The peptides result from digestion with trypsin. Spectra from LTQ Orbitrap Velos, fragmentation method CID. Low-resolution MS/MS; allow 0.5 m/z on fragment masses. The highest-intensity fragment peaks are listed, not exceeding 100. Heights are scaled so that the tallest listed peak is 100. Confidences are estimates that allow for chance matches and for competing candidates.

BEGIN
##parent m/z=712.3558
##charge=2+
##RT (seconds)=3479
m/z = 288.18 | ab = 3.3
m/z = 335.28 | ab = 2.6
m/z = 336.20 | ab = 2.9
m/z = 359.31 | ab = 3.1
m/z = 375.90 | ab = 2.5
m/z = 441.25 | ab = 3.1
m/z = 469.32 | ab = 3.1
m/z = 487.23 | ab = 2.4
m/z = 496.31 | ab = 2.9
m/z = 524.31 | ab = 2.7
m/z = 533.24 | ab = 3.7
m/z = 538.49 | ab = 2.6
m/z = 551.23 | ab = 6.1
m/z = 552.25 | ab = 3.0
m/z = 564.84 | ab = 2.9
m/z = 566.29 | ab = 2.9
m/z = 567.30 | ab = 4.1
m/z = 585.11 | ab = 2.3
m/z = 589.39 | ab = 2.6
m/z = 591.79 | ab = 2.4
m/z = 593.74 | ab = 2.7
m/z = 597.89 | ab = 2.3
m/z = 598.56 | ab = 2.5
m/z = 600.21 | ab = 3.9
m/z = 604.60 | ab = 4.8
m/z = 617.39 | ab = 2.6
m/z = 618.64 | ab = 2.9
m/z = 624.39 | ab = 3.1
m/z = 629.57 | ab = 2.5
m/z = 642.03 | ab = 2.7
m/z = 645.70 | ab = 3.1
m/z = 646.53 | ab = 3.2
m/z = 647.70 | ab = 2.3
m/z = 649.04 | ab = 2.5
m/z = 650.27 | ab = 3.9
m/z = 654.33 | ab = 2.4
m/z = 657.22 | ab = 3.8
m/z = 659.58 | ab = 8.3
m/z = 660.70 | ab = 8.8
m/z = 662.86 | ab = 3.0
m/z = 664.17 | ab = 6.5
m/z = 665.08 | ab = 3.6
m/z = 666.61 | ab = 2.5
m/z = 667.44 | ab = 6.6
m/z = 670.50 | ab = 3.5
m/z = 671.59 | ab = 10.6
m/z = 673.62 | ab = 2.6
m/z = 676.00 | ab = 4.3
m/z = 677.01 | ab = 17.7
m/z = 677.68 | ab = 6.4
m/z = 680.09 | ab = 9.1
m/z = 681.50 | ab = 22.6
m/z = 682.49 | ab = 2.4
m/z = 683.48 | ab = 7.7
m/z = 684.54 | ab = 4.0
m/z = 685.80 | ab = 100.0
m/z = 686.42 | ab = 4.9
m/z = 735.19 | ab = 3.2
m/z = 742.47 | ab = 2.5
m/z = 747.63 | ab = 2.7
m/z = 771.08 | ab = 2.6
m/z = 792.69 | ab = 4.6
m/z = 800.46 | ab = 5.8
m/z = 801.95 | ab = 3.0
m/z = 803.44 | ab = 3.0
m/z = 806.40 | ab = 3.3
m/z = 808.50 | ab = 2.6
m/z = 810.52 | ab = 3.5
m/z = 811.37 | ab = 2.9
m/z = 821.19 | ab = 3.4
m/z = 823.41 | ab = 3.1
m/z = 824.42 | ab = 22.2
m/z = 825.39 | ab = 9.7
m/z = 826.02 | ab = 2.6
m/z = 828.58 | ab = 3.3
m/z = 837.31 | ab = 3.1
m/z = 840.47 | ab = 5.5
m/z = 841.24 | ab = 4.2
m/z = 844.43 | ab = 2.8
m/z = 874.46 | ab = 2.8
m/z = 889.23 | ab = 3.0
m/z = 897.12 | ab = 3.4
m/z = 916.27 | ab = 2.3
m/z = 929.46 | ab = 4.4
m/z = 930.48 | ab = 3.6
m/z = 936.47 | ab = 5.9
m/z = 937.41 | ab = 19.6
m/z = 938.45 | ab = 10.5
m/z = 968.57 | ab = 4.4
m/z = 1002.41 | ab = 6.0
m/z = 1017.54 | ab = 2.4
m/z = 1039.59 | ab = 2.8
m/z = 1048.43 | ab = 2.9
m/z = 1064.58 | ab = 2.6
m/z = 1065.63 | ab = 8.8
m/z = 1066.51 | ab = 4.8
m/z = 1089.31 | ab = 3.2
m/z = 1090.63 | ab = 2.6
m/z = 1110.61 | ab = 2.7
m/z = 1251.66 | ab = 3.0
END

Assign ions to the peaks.
y3 = 335.28 | y5 = 551.23 | y7 = 824.42 | y8 = 937.41 | y9 = 1065.63 | y11 = 1251.66 | y12++ = 677.01 | b5 = 487.23 | b6 = 600.21 | b9 = 1002.41 | y7-H2O = 806.40 | y9-NH3 = 1048.43 | y5 13C = 552.25 | y7 13C = 825.39 | y8 13C = 938.45 | y9 13C = 1066.51

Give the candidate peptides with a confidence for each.
ATDAQLC[+57.0215]LESSPK[+4.0251]
Match confidence: confident

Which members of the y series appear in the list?
y3, y5, y7, y8, y9, y11 and y12.